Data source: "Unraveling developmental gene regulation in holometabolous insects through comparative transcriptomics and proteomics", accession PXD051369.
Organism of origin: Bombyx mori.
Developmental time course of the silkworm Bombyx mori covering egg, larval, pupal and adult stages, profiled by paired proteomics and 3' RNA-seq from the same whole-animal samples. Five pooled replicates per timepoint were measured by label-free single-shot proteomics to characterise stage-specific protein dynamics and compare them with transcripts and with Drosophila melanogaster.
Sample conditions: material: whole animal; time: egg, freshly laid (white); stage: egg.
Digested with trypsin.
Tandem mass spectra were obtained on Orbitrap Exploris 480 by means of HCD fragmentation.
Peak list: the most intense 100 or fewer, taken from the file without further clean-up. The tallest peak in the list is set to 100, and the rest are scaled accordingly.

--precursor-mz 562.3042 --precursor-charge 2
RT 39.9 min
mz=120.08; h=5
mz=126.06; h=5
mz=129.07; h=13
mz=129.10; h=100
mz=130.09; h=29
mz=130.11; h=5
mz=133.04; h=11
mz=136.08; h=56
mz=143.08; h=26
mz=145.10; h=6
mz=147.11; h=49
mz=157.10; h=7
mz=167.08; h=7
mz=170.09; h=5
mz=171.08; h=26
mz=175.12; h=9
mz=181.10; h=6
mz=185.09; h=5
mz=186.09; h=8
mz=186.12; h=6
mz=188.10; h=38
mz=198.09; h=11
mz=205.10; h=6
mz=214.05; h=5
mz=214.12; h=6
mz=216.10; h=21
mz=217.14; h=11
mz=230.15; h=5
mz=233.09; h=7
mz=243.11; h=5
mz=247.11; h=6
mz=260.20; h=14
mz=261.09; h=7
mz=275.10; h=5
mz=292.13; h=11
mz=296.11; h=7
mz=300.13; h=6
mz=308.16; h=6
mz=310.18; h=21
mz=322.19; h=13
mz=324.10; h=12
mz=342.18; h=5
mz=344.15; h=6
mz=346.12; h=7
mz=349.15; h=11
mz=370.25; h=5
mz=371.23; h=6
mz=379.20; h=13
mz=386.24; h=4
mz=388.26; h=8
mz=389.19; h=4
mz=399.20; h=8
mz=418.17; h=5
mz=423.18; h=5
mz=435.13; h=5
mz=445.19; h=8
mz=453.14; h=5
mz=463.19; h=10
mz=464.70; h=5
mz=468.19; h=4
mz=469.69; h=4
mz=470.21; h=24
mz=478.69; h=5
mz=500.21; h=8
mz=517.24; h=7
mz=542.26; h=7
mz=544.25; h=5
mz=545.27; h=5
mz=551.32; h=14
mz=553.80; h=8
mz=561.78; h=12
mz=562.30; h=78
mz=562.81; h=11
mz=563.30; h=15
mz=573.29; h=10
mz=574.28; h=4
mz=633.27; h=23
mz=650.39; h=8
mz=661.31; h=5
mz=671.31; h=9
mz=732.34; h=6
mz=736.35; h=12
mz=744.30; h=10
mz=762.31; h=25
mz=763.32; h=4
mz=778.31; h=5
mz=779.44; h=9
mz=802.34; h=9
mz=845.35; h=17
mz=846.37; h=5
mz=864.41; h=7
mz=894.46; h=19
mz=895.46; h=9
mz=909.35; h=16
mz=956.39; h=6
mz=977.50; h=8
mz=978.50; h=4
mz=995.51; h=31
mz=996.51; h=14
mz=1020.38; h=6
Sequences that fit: {"KTDEVYQLK": 0.99}
Error: +1.6 ppm
Bond coverage: 8 of 8
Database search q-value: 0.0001
Protein match: Peptidase M24 domain-containing protein (101746307, A0A8R2AWE7)
Residues: 245-253
Observed mass: 1122.594 Da
Fragment matches: y1-18 at 129.10, parent^2+ at 562.30, imm(Y) at 136.08, y1 at 147.11, y8 at 995.51, y1-17 at 130.09, y7 at 894.46, y8 isotope at 996.51, y4 at 551.32, y2 at 260.20, b6 at 736.35, parent^2+ isotope at 562.81, b5 at 573.29, y7 isotope at 895.46, y6 at 779.44, y5 at 650.39, y3 at 388.26, b8 at 977.50, TDE internal at 346.12, b7 at 864.41, DEV internal at 344.15, y1-18 isotope at 130.11, b2 at 230.15, y3-18 at 370.25, b8 isotope at 978.50
Probable co-eluting peptide: NTM[+15.9949]EYC[+57.0215]YK, charge 2, m/z 562.72; its peaks: b2 at 216.10, y2 at 310.18, y3 at 470.21, y4 at 633.27, y5 at 762.31, y6 at 909.35